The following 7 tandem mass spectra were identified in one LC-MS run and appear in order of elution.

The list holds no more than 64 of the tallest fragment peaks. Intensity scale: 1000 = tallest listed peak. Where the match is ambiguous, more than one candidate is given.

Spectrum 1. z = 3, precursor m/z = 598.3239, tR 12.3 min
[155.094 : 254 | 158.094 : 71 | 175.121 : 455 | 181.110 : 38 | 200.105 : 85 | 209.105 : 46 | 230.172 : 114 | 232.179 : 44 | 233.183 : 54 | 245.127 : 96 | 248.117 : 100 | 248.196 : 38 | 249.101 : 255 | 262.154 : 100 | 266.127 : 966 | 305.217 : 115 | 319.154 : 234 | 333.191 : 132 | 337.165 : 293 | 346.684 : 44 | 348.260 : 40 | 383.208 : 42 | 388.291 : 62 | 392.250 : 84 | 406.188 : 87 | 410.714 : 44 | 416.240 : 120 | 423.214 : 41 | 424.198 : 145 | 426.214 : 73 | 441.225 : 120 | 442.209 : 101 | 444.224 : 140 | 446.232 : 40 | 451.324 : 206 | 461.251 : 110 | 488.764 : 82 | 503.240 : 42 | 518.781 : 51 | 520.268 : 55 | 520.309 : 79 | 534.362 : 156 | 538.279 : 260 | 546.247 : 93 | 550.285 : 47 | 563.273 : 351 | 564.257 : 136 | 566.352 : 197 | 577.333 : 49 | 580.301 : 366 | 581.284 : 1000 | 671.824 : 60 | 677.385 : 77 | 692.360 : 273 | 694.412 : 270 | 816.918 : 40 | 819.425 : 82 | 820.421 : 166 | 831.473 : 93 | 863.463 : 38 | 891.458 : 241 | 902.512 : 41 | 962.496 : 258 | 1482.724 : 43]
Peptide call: [TMTpro]-SQGDQAAHQDK[TMTpro], 0.99
Marked peaks:
[155.094 : 254 "?" | 158.094 : 71 "?" | 175.121 : 455 "?" | 181.110 : 38 "?" | 200.105 : 85 "?" | 209.105 : 46 "?" | 230.172 : 114 "?" | 232.179 : 44 "?" | 233.183 : 54 "?" | 245.127 : 96 "?" | 248.117 : 100 "?" | 248.196 : 38 "?" | 249.101 : 255 "?" | 262.154 : 100 "?" | 266.127 : 966 "?" | 305.217 : 115 "intact tag" | 319.154 : 234 "?" | 333.191 : 132 "?" | 337.165 : 293 "int(AHQ)" | 346.684 : 44 "?" | 348.260 : 40 "?" | 383.208 : 42 "?" | 388.291 : 62 "?" | 392.250 : 84 "b1" | 406.188 : 87 "?" | 410.714 : 44 "?" | 416.240 : 120 "y4^2" | 423.214 : 41 "?" | 424.198 : 145 "?" | 426.214 : 73 "?" | 441.225 : 120 "?" | 442.209 : 101 "?" | 444.224 : 140 "?" | 446.232 : 40 "?" | 451.324 : 206 "y1" | 461.251 : 110 "?" | 488.764 : 82 "?" | 503.240 : 42 "?" | 518.781 : 51 "?" | 520.268 : 55 "?" | 520.309 : 79 "b2" | 534.362 : 156 "?" | 538.279 : 260 "?" | 546.247 : 93 "?" | 550.285 : 47 "b8^2" | 563.273 : 351 "?" | 564.257 : 136 "?" | 566.352 : 197 "y2" | 577.333 : 49 "b3" | 580.301 : 366 "?" | 581.284 : 1000 "?" | 671.824 : 60 "b10^2" | 677.385 : 77 "y3-17" | 692.360 : 273 "b4" | 694.412 : 270 "y3" | 816.918 : 40 "?" | 819.425 : 82 "?" | 820.421 : 166 "b5" | 831.473 : 93 "y4" | 863.463 : 38 "a6" | 891.458 : 241 "b6" | 902.512 : 41 "y5" | 962.496 : 258 "b7" | 1482.724 : 43 "?"]

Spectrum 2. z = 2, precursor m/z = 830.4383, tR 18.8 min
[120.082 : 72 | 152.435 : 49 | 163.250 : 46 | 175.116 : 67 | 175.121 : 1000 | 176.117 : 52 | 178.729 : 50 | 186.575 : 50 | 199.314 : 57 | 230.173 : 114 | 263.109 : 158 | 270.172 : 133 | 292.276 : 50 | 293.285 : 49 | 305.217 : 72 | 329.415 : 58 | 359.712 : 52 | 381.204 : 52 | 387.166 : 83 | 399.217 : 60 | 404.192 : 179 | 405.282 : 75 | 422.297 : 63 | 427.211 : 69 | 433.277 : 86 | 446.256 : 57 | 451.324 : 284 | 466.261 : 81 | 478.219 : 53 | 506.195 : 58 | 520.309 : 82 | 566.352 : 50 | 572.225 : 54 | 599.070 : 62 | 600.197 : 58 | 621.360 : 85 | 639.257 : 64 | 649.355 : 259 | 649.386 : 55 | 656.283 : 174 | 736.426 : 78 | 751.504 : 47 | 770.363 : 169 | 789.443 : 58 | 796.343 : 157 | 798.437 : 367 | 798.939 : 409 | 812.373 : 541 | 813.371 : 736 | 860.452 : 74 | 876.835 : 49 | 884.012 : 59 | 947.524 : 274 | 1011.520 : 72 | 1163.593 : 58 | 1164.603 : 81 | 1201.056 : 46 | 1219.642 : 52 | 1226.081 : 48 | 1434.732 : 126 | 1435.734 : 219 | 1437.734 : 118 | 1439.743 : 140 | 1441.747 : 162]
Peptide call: [TMTpro]-QSEPNSM[Oxidation]DK[TMTpro], 0.90
Marked peaks:
[120.082 : 72 "?" | 152.435 : 49 "?" | 163.250 : 46 "?" | 175.116 : 67 "?" | 175.121 : 1000 "?" | 176.117 : 52 "?" | 178.729 : 50 "?" | 186.575 : 50 "?" | 199.314 : 57 "?" | 230.173 : 114 "?" | 263.109 : 158 "?" | 270.172 : 133 "?" | 292.276 : 50 "?" | 293.285 : 49 "?" | 305.217 : 72 "intact tag" | 329.415 : 58 "?" | 359.712 : 52 "?" | 381.204 : 52 "?" | 387.166 : 83 "?" | 399.217 : 60 "?" | 404.192 : 179 "?" | 405.282 : 75 "a1" | 422.297 : 63 "?" | 427.211 : 69 "?" | 433.277 : 86 "b1" | 446.256 : 57 "?" | 451.324 : 284 "y1" | 466.261 : 81 "?" | 478.219 : 53 "?" | 506.195 : 58 "?" | 520.309 : 82 "b2" | 566.352 : 50 "y2" | 572.225 : 54 "?" | 599.070 : 62 "?" | 600.197 : 58 "?" | 621.360 : 85 "a3" | 639.257 : 64 "?" | 649.355 : 259 "b3" | 649.386 : 55 "y3-64" | 656.283 : 174 "?" | 736.426 : 78 "y4-64" | 751.504 : 47 "?" | 770.363 : 169 "?" | 789.443 : 58 "?" | 796.343 : 157 "?" | 798.437 : 367 "prec-64^2" | 798.939 : 409 "prec-64^2 isotope" | 812.373 : 541 "?" | 813.371 : 736 "?" | 860.452 : 74 "b5" | 876.835 : 49 "?" | 884.012 : 59 "?" | 947.524 : 274 "y6-64" | 1011.520 : 72 "y6" | 1163.593 : 58 "y8-64" | 1164.603 : 81 "y8-64 isotope" | 1201.056 : 46 "?" | 1219.642 : 52 "?" | 1226.081 : 48 "?" | 1434.732 : 126 "?" | 1435.734 : 219 "?" | 1437.734 : 118 "?" | 1439.743 : 140 "?" | 1441.747 : 162 "?"]

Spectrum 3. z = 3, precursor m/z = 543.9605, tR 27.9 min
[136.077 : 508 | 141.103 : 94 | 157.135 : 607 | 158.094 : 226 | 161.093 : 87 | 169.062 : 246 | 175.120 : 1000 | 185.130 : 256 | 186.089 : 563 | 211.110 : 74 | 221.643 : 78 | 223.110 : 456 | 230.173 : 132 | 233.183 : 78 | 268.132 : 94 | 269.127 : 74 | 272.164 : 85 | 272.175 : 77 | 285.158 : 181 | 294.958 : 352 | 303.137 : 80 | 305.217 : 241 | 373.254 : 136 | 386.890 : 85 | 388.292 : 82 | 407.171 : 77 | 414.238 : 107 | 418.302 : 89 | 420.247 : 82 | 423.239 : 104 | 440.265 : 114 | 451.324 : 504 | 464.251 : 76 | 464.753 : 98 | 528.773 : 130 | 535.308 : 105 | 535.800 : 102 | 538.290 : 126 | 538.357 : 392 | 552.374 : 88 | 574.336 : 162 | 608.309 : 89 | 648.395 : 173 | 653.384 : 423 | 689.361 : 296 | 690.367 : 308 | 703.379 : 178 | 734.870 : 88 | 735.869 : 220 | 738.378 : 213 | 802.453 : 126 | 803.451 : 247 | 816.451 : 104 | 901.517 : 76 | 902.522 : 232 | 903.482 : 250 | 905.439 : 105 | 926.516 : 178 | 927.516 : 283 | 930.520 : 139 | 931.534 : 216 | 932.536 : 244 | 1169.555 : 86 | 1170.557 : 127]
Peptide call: [TMTpro]-RTYSDEASQLR, 0.98
Marked peaks:
[136.077 : 508 "immonium Y" | 141.103 : 94 "?" | 157.135 : 607 "?" | 158.094 : 226 "y1-17" | 161.093 : 87 "?" | 169.062 : 246 "?" | 175.120 : 1000 "y1" | 185.130 : 256 "?" | 186.089 : 563 "?" | 211.110 : 74 "?" | 221.643 : 78 "?" | 223.110 : 456 "?" | 230.173 : 132 "?" | 233.183 : 78 "?" | 268.132 : 94 "?" | 269.127 : 74 "?" | 272.164 : 85 "?" | 272.175 : 77 "?" | 285.158 : 181 "?" | 294.958 : 352 "?" | 303.137 : 80 "?" | 305.217 : 241 "intact tag" | 373.254 : 136 "?" | 386.890 : 85 "?" | 388.292 : 82 "?" | 407.171 : 77 "?" | 414.238 : 107 "?" | 418.302 : 89 "?" | 420.247 : 82 "?" | 423.239 : 104 "?" | 440.265 : 114 "?" | 451.324 : 504 "?" | 464.251 : 76 "b5^2" | 464.753 : 98 "?" | 528.773 : 130 "b6^2" | 535.308 : 105 "?" | 535.800 : 102 "?" | 538.290 : 126 "prec-17^3" | 538.357 : 392 "?" | 552.374 : 88 "?" | 574.336 : 162 "y5" | 608.309 : 89 "?" | 648.395 : 173 "?" | 653.384 : 423 "?" | 689.361 : 296 "?" | 690.367 : 308 "?" | 703.379 : 178 "y6" | 734.870 : 88 "?" | 735.869 : 220 "?" | 738.378 : 213 "?" | 802.453 : 126 "?" | 803.451 : 247 "?" | 816.451 : 104 "?" | 901.517 : 76 "?" | 902.522 : 232 "?" | 903.482 : 250 "?" | 905.439 : 105 "y8" | 926.516 : 178 "?" | 927.516 : 283 "?" | 930.520 : 139 "?" | 931.534 : 216 "?" | 932.536 : 244 "?" | 1169.555 : 86 "y10" | 1170.557 : 127 "?"]

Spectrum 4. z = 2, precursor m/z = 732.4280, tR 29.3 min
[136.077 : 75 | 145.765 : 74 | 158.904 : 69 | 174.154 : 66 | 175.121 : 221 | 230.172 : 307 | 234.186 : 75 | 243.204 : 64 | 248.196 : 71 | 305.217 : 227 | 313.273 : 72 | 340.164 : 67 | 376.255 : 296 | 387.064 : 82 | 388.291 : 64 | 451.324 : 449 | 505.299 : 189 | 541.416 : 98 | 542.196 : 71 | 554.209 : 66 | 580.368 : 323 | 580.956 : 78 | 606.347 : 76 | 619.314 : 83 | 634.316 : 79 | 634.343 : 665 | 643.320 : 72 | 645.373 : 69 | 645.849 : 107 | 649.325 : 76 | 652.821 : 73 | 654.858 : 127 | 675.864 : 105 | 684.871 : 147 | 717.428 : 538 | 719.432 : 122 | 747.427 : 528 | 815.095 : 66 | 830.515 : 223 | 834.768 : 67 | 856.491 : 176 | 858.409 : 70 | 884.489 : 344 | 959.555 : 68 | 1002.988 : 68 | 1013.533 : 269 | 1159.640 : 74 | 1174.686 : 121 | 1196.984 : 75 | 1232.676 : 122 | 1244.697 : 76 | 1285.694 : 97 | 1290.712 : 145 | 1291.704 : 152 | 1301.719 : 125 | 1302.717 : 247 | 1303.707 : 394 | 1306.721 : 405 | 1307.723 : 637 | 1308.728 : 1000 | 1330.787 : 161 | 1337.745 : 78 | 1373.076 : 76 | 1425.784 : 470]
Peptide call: [TMTpro]-AEELHEK[TMTpro], 0.99
Marked peaks:
[136.077 : 75 "?" | 145.765 : 74 "?" | 158.904 : 69 "?" | 174.154 : 66 "?" | 175.121 : 221 "?" | 230.172 : 307 "?" | 234.186 : 75 "?" | 243.204 : 64 "?" | 248.196 : 71 "?" | 305.217 : 227 "intact tag" | 313.273 : 72 "?" | 340.164 : 67 "?" | 376.255 : 296 "b1" | 387.064 : 82 "?" | 388.291 : 64 "?" | 451.324 : 449 "y1" | 505.299 : 189 "b2" | 541.416 : 98 "?" | 542.196 : 71 "?" | 554.209 : 66 "?" | 580.368 : 323 "y2" | 580.956 : 78 "?" | 606.347 : 76 "a3" | 619.314 : 83 "?" | 634.316 : 79 "?" | 634.343 : 665 "b3" | 643.320 : 72 "?" | 645.373 : 69 "?" | 645.849 : 107 "?" | 649.325 : 76 "?" | 652.821 : 73 "?" | 654.858 : 127 "?" | 675.864 : 105 "?" | 684.871 : 147 "?" | 717.428 : 538 "y3" | 719.432 : 122 "a4" | 747.427 : 528 "b4" | 815.095 : 66 "?" | 830.515 : 223 "y4" | 834.768 : 67 "?" | 856.491 : 176 "a5" | 858.409 : 70 "?" | 884.489 : 344 "b5" | 959.555 : 68 "y5" | 1002.988 : 68 "?" | 1013.533 : 269 "b6" | 1159.640 : 74 "?" | 1174.686 : 121 "?" | 1196.984 : 75 "?" | 1232.676 : 122 "?" | 1244.697 : 76 "?" | 1285.694 : 97 "?" | 1290.712 : 145 "?" | 1291.704 : 152 "?" | 1301.719 : 125 "?" | 1302.717 : 247 "?" | 1303.707 : 394 "?" | 1306.721 : 405 "?" | 1307.723 : 637 "?" | 1308.728 : 1000 "?" | 1330.787 : 161 "?" | 1337.745 : 78 "?" | 1373.076 : 76 "?" | 1425.784 : 470 "?"]

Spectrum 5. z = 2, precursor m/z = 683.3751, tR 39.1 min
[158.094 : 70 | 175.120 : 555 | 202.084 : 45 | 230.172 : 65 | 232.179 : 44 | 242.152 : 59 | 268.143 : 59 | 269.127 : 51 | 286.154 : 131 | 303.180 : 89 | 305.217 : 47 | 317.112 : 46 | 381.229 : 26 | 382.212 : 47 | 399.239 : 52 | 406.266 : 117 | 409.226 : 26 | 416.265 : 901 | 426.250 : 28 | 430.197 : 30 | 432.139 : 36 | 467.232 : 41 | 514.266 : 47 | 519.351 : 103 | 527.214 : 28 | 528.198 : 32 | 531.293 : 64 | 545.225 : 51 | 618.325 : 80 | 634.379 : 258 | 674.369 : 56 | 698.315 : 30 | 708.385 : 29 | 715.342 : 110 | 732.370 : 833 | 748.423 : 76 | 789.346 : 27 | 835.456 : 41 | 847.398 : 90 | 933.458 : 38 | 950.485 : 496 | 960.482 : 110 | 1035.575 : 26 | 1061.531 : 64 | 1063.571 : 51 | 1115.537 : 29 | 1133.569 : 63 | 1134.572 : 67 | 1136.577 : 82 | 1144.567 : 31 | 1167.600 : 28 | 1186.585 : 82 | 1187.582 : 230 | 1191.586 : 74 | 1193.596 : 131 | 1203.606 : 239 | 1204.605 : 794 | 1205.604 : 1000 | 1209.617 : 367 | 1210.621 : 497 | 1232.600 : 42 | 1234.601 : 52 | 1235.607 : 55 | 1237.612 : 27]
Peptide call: [TMTpro]-TLDNSDLQR, 0.99
Marked peaks:
[158.094 : 70 "y1-17" | 175.120 : 555 "y1" | 202.084 : 45 "int(NS)" | 230.172 : 65 "?" | 232.179 : 44 "?" | 242.152 : 59 "int(LQ)" | 268.143 : 59 "?" | 269.127 : 51 "?" | 286.154 : 131 "y2-17" | 303.180 : 89 "y2" | 305.217 : 47 "intact tag" | 317.112 : 46 "int(DNS)" | 381.229 : 26 "?" | 382.212 : 47 "?" | 399.239 : 52 "y3-17" | 406.266 : 117 "b1" | 409.226 : 26 "?" | 416.265 : 901 "y3" | 426.250 : 28 "?" | 430.197 : 30 "int(LDNS)" | 432.139 : 36 "int(DNSD)" | 467.232 : 41 "?" | 514.266 : 47 "y4-17" | 519.351 : 103 "b2" | 527.214 : 28 "?" | 528.198 : 32 "?" | 531.293 : 64 "y4" | 545.225 : 51 "?" | 618.325 : 80 "y5" | 634.379 : 258 "b3" | 674.369 : 56 "prec-18^2" | 698.315 : 30 "?" | 708.385 : 29 "?" | 715.342 : 110 "y6-17" | 732.370 : 833 "y6" | 748.423 : 76 "b4" | 789.346 : 27 "?" | 835.456 : 41 "b5" | 847.398 : 90 "y7" | 933.458 : 38 "b6-17" | 950.485 : 496 "b6" | 960.482 : 110 "y8" | 1035.575 : 26 "a7" | 1061.531 : 64 "?" | 1063.571 : 51 "b7" | 1115.537 : 29 "?" | 1133.569 : 63 "?" | 1134.572 : 67 "?" | 1136.577 : 82 "?" | 1144.567 : 31 "?" | 1167.600 : 28 "?" | 1186.585 : 82 "?" | 1187.582 : 230 "?" | 1191.586 : 74 "?" | 1193.596 : 131 "?" | 1203.606 : 239 "?" | 1204.605 : 794 "?" | 1205.604 : 1000 "?" | 1209.617 : 367 "?" | 1210.621 : 497 "?" | 1232.600 : 42 "?" | 1234.601 : 52 "?" | 1235.607 : 55 "?" | 1237.612 : 27 "?"]

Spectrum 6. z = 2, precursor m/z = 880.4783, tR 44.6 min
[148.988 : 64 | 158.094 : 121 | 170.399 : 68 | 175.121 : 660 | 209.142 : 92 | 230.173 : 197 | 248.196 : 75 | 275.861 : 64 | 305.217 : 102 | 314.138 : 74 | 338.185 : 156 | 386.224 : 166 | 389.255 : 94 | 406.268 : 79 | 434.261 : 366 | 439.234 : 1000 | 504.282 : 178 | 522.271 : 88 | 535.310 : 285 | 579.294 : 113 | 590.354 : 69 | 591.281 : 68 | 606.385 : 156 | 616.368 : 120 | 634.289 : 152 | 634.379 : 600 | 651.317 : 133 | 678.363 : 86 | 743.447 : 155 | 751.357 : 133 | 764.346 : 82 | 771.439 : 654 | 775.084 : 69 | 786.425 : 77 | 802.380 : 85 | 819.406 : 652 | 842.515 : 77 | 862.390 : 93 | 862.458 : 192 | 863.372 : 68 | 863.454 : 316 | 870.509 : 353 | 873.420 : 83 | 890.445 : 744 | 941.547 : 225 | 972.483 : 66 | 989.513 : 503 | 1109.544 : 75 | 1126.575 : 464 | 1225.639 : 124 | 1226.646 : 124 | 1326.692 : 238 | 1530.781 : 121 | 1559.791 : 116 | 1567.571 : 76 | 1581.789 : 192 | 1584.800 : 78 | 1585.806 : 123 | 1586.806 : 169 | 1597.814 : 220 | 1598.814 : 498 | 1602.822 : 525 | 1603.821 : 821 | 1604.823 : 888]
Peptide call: [TMTpro]-ETVHVAPAPDTYR, 0.99
Marked peaks:
[148.988 : 64 "?" | 158.094 : 121 "y1-17" | 170.399 : 68 "?" | 175.121 : 660 "y1" | 209.142 : 92 "?" | 230.173 : 197 "?" | 248.196 : 75 "?" | 275.861 : 64 "?" | 305.217 : 102 "intact tag" | 314.138 : 74 "int(PDT)" | 338.185 : 156 "y2" | 386.224 : 166 "?" | 389.255 : 94 "?" | 406.268 : 79 "a1" | 434.261 : 366 "b1" | 439.234 : 1000 "y3" | 504.282 : 178 "?" | 522.271 : 88 "?" | 535.310 : 285 "b2" | 579.294 : 113 "?" | 590.354 : 69 "?" | 591.281 : 68 "?" | 606.385 : 156 "a3" | 616.368 : 120 "b3-18" | 634.289 : 152 "y5-17" | 634.379 : 600 "b3" | 651.317 : 133 "y5" | 678.363 : 86 "?" | 743.447 : 155 "a4" | 751.357 : 133 "?" | 764.346 : 82 "?" | 771.439 : 654 "b4" | 775.084 : 69 "?" | 786.425 : 77 "?" | 802.380 : 85 "y7-17" | 819.406 : 652 "y7" | 842.515 : 77 "a5" | 862.390 : 93 "?" | 862.458 : 192 "?" | 863.372 : 68 "?" | 863.454 : 316 "?" | 870.509 : 353 "b5" | 873.420 : 83 "y8-17" | 890.445 : 744 "y8" | 941.547 : 225 "b6" | 972.483 : 66 "y9-17" | 989.513 : 503 "y9" | 1109.544 : 75 "y10-17" | 1126.575 : 464 "y10" | 1225.639 : 124 "y11" | 1226.646 : 124 "y11 isotope" | 1326.692 : 238 "y12" | 1530.781 : 121 "?" | 1559.791 : 116 "?" | 1567.571 : 76 "?" | 1581.789 : 192 "?" | 1584.800 : 78 "?" | 1585.806 : 123 "?" | 1586.806 : 169 "?" | 1597.814 : 220 "?" | 1598.814 : 498 "?" | 1602.822 : 525 "?" | 1603.821 : 821 "?" | 1604.823 : 888 "?"]

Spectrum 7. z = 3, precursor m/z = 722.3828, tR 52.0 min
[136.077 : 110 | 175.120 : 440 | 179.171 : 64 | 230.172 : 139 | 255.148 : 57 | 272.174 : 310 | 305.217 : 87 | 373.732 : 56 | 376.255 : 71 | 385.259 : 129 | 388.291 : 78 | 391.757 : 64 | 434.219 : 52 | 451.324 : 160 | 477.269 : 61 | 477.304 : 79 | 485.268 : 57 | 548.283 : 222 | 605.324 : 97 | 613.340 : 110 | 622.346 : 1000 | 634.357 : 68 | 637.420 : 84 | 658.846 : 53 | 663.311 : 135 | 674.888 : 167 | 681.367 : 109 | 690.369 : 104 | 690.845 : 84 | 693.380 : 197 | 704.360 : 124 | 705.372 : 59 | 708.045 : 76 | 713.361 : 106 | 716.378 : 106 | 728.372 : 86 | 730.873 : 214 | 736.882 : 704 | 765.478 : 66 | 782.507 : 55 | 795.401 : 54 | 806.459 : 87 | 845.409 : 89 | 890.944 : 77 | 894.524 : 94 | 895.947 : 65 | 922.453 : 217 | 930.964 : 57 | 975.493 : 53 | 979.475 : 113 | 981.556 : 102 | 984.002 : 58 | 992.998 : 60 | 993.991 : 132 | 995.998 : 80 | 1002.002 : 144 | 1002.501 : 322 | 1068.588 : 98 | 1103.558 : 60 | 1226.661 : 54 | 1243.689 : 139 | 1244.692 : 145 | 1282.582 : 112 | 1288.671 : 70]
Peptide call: [TMTpro]-ATTDGGDGTSSEQIRIPR, 0.99
Marked peaks:
[136.077 : 110 "?" | 175.120 : 440 "y1" | 179.171 : 64 "?" | 230.172 : 139 "?" | 255.148 : 57 "y2-17" | 272.174 : 310 "y2" | 305.217 : 87 "intact tag" | 373.732 : 56 "?" | 376.255 : 71 "b1" | 385.259 : 129 "y3" | 388.291 : 78 "?" | 391.757 : 64 "y6^2" | 434.219 : 52 "?" | 451.324 : 160 "?" | 477.269 : 61 "?" | 477.304 : 79 "b2" | 485.268 : 57 "?" | 548.283 : 222 "?" | 605.324 : 97 "?" | 613.340 : 110 "y11-18^2" | 622.346 : 1000 "y11^2" | 634.357 : 68 "?" | 637.420 : 84 "y5-17" | 658.846 : 53 "?" | 663.311 : 135 "?" | 674.888 : 167 "?" | 681.367 : 109 "?" | 690.369 : 104 "?" | 690.845 : 84 "?" | 693.380 : 197 "b4" | 704.360 : 124 "?" | 705.372 : 59 "?" | 708.045 : 76 "?" | 713.361 : 106 "?" | 716.378 : 106 "prec-18^3" | 728.372 : 86 "y14-17^2" | 730.873 : 214 "?" | 736.882 : 704 "y14^2" | 765.478 : 66 "y6-17" | 782.507 : 55 "y6" | 795.401 : 54 "?" | 806.459 : 87 "?" | 845.409 : 89 "?" | 890.944 : 77 "b15^2" | 894.524 : 94 "y7-17" | 895.947 : 65 "?" | 922.453 : 217 "b7" | 930.964 : 57 "?" | 975.493 : 53 "?" | 979.475 : 113 "b8" | 981.556 : 102 "y8-17" | 984.002 : 58 "?" | 992.998 : 60 "?" | 993.991 : 132 "?" | 995.998 : 80 "?" | 1002.002 : 144 "?" | 1002.501 : 322 "?" | 1068.588 : 98 "y9-17" | 1103.558 : 60 "?" | 1226.661 : 54 "y11-17" | 1243.689 : 139 "y11" | 1244.692 : 145 "y11 isotope" | 1282.582 : 112 "?" | 1288.671 : 70 "?"]

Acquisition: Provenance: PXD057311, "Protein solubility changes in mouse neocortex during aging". Sample source (organism): Mus musculus. Proteolysis was carried out with trypsin. Spectra from Orbitrap Exploris 480, fragmentation method HCD.